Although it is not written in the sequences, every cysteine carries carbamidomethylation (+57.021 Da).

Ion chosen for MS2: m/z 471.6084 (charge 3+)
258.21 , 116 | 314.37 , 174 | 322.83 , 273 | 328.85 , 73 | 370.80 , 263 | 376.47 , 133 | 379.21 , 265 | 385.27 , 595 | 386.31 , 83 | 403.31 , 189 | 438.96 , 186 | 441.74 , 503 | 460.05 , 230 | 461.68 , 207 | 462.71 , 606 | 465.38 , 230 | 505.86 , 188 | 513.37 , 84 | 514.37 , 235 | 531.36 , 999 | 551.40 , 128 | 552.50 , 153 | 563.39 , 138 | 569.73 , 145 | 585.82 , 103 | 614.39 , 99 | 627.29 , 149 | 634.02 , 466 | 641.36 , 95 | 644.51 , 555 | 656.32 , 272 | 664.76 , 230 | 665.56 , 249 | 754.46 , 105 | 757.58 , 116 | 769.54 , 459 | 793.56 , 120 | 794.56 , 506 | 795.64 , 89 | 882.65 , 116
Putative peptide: LKAEAE[+14.0157]LLQQQK
How sure: 45%
Also possible: LKAE[+14.0157]AELLQQQK (confidence 40%)
The doubt is over which residue is modified.
Protein: Plectin (PLEC, Q15149)
Position in protein: 2462-2473
Neutral mass: 1411.803 Da
Ions assigned for the first candidate: 258.21 is y2-NH3, 322.83 is y5++, 328.85 is b6++, 376.47 is b7-H2O++, 379.21 is y6++, 385.27 is b7++ or y3-H2O, 403.31 is y3, 441.74 is b8++, 505.86 is b9++, 513.37 is b5, 514.37 is y4-NH3, 531.36 is y4, 634.02 is b11++, 644.51 is y5, 757.58 is y6, 769.54 is b7, 882.65 is b8

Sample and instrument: The sample was obtained from Homo sapiens. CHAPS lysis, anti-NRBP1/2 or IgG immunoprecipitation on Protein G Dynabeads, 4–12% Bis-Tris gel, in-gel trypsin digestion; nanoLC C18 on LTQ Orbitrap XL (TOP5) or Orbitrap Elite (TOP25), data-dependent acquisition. Sample conditions: strain: MCF-7; material: cells; extract: immunoprecipitate, in-gel trypsin digest. Protein digestion was performed with trypsin. Low-resolution MS/MS; allow 0.5 m/z on fragment masses.